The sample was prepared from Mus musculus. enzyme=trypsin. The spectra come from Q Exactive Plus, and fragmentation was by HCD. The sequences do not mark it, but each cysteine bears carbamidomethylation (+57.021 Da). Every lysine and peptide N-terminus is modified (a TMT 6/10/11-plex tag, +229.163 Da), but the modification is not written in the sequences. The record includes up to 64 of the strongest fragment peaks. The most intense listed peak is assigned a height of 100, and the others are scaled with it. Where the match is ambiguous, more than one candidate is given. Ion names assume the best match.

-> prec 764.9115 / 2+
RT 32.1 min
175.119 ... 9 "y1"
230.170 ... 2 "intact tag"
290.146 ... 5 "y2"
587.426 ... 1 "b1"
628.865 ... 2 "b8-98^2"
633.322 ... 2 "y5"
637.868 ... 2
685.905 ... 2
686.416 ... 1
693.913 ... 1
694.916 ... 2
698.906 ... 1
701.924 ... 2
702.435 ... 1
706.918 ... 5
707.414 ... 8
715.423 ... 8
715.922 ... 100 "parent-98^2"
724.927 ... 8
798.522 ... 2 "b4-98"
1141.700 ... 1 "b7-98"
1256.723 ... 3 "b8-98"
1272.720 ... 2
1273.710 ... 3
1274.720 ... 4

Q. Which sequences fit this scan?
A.
1. KAAS[Phospho]LTEDR | 98%

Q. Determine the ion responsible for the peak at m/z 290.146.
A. What appears at m/z 290.146 is y2, namely the last 2 residues (DR), charge 1+.